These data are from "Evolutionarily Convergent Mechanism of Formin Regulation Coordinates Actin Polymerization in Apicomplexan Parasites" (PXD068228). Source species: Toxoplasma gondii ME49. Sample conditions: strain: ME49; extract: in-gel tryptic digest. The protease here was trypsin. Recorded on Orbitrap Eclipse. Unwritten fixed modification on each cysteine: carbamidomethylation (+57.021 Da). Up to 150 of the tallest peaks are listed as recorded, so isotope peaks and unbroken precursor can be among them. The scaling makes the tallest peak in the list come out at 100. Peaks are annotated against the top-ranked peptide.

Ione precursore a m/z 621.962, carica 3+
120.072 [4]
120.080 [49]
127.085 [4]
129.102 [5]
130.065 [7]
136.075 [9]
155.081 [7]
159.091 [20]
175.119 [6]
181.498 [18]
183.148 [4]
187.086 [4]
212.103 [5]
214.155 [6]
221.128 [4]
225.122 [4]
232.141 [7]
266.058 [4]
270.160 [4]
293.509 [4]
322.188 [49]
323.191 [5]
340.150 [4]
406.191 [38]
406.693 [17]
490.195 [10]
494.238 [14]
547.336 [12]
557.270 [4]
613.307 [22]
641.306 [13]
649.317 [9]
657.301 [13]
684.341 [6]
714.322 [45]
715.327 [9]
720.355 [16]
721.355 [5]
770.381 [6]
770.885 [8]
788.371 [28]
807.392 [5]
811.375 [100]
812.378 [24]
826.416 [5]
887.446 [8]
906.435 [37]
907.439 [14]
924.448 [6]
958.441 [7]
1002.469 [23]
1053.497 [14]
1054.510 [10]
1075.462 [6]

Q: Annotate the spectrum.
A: 120.080 (F immonium); 127.085 (internal PG-CO); 136.075 (Y immonium); 155.081 (internal PG); 159.091 (W immonium); 175.119 (y1); 322.188 (y2); 323.191 (y2+i); 406.191 (y7^2); 406.693 (y7^2+i); 490.195 (internal PGYGD); 494.238 (y4); 649.317 (b5); 657.301 (y5); 714.322 (y6); 715.327 (y6+i); 720.355 (b6); 721.355 (b6+i); 811.375 (y7); 812.378 (y7+i); 906.435 (b7); 907.439 (b7+i); 958.441 (y8); 1053.497 (b8)

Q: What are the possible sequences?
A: KYDLEAWFPGYGDFR (99%)
Probably mixed in: QLDVFFFDGR (2+, m/z 622.31): 232.141 (y2); 641.306 (y5); 788.371 (y6); 887.446 (y7); 1002.469 (y8)